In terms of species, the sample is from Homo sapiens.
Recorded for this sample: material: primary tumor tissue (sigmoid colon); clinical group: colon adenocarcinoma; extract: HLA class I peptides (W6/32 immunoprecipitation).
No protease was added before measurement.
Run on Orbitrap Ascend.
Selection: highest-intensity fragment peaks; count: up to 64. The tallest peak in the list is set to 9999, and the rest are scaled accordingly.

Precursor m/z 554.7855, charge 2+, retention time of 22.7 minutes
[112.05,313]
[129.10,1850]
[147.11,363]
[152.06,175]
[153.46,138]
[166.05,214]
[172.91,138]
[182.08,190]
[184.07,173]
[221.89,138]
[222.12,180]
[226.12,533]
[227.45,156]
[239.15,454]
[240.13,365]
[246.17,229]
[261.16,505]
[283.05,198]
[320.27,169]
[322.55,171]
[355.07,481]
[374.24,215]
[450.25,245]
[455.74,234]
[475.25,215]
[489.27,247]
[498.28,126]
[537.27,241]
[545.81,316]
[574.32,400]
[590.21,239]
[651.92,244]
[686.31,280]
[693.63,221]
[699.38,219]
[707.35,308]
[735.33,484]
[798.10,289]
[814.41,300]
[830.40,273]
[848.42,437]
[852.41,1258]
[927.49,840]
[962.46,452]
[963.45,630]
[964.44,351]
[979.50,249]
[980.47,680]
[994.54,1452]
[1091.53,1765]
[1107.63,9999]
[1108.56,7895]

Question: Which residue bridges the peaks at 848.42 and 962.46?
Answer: The observed gap, 114.04, agrees with the residue mass of asparagine (N), 114.04.

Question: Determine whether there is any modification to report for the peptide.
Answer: None.

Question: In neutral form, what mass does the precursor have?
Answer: 1107.556 Da, from (m/z − 1.00728) × 2.

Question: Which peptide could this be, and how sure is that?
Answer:
  KQYDEALNK (prob. 0.99)

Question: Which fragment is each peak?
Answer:
129.10,y1-H2O
147.11,y1
239.15,b2-H2O
240.13,b2-NH3
261.16,y2
374.24,y3
574.32,y5
735.33,b6
830.40,b7-H2O
848.42,b7
852.41,y7
962.46,b8
963.45,y8-NH3
980.47,y8
1108.56,prec

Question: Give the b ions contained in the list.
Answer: b6, b7 and b8.

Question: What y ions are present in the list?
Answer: y1, y2, y3, y5, y7 and y8.